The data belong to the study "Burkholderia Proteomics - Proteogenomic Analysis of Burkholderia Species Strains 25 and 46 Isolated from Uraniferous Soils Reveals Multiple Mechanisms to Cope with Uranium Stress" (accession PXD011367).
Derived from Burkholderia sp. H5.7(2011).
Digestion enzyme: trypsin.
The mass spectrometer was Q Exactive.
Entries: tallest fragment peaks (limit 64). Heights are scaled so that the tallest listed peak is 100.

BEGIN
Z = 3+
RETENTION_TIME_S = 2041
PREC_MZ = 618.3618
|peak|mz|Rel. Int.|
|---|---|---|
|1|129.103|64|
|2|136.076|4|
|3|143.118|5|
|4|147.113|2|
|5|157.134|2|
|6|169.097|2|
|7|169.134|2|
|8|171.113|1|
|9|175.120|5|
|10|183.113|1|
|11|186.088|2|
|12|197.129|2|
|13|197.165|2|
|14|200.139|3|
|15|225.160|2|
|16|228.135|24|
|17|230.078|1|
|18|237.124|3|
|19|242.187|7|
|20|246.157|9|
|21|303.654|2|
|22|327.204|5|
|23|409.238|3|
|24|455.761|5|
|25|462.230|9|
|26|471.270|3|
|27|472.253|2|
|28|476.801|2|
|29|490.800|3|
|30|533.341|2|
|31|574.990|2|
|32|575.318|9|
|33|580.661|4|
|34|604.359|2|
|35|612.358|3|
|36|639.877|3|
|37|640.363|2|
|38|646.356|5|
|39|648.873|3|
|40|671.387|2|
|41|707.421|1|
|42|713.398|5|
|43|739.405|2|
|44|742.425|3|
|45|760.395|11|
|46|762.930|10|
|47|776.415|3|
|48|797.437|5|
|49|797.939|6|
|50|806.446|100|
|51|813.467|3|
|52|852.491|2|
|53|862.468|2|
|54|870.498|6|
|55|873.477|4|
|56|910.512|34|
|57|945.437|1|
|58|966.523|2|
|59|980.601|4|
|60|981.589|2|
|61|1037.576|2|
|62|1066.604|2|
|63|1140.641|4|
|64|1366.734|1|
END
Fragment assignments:
175.120  y1
246.157  y2
646.356  y6
760.395  y7
873.477  y8
1140.641  y11
648.873  y12++
713.398  y13++
762.930  y14++
806.446  y15++
870.498  y16++
580.661  y16+++
242.187  b2
980.601  b9
490.800  b9++
604.359  b11++
639.877  y12-H2O++
640.363  y12-NH3++
797.437  y15-H2O++
797.939  y15-NH3++
225.160  b2-NH3
612.358  prec-H2O+++
143.118  int. AV-CO
169.097  int. PA
171.113  int. AV
200.139  int. IN-CO
228.135  int. IN
327.204  int. VIN
472.253  int. SVER
Best hit: LKSVERPAVINSIAEAR, 99%
Mods: none
Chemical formula: C80H141N25O25
Monoisotopic mass: 1852.0530 Da
Backbone bonds with an ion: 11 of 16
Protein match: Transcription elongation factor GreA (greA, A0A0J5XLM8)
Location: 21-37
Measured neutral mass: 1852.064 Da
Stretches of unproven order: P7-V9, S12-E15